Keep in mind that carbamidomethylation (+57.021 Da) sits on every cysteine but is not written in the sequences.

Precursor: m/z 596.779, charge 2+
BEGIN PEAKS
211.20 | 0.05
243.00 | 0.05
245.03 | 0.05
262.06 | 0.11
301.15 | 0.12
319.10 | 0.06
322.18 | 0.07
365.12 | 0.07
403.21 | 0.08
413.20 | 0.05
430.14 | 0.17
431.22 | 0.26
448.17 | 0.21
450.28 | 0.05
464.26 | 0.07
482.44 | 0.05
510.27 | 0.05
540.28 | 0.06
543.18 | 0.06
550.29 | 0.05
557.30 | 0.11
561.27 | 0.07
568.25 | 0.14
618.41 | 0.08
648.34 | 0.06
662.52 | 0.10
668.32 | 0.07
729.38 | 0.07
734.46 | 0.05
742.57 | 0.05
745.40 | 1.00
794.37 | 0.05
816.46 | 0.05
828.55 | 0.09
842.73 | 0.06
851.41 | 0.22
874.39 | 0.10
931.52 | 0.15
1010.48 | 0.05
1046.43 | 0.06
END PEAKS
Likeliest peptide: FNGEPPSWMK (firm)
Modified residues: none
Chemical formula: C55H77N13O15S
Monoisotopic mass: 1191.5383 Da
Share of listed intensity explained: 57%
Measured neutral mass: 1191.543 Da
Stretches of unproven order: F1-N2, P6-S7, W8-M9
Peak identities: 245.03 b(2)-NH3, 262.06 b(2), 301.15 b(3)-H2O, 319.10 b(3), 430.14 b(4)-H2O, 431.22 b(4)-NH3, 448.17 b(4), 464.26 y(3), 648.34 y(5), 729.38 b(7), 745.40 y(6), 874.39 y(7), 931.52 y(8), 1046.43 b(9)

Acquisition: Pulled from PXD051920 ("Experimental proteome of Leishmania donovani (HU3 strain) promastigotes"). Origin (species): Leishmania donovani. Experimental condition: strain: HU3; material: promastigote cells; time: mid-logarithmic growth phase; medium: RPMI with 10% fetal bovine serum and hemin. The peptides result from digestion with trypsin. Instrument: LTQ Orbitrap Velos. Low-resolution MS/MS; allow 0.5 m/z on fragment masses.